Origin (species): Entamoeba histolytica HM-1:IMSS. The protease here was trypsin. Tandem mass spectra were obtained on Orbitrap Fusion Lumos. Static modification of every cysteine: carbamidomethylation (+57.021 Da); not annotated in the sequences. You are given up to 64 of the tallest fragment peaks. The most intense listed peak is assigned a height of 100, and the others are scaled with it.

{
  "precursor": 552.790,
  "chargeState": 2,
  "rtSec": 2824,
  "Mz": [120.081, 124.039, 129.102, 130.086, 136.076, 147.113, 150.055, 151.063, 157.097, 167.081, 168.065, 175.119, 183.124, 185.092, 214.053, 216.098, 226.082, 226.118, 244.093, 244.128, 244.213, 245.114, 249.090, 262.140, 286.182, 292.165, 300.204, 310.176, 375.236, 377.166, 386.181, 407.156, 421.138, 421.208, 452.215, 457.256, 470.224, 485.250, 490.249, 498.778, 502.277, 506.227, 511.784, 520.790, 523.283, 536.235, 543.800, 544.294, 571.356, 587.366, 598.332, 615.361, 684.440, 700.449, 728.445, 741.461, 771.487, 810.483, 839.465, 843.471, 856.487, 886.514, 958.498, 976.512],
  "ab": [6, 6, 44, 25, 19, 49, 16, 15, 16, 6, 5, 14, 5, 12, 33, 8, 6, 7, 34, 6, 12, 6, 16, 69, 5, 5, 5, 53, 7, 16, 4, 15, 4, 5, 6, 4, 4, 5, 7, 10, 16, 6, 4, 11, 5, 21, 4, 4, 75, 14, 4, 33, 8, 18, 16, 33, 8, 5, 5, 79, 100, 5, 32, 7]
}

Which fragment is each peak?
856.487: y8, 571.356: y5, 741.461: y7, 249.090: b2, 175.119: y1, 185.092: b2-CH4SO, 520.790: precursor-CH4SO^2+, 684.440: y6, 375.236: y3, 839.465: y8-NH3, 286.182: y5^2+, 470.224: b5-CH4SO, 421.138: b4

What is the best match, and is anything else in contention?
1. TM(+15.99)N(+0.98)GLPVTVR (99%)

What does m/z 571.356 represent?
m/z 571.356, ion y5, the last 5 residues (PVTVR), charge 1+.

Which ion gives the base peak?
m/z 856.487 is y8: the last 8 residues (NGLPVTVR), charge 1+.

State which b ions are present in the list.
b2 and b4.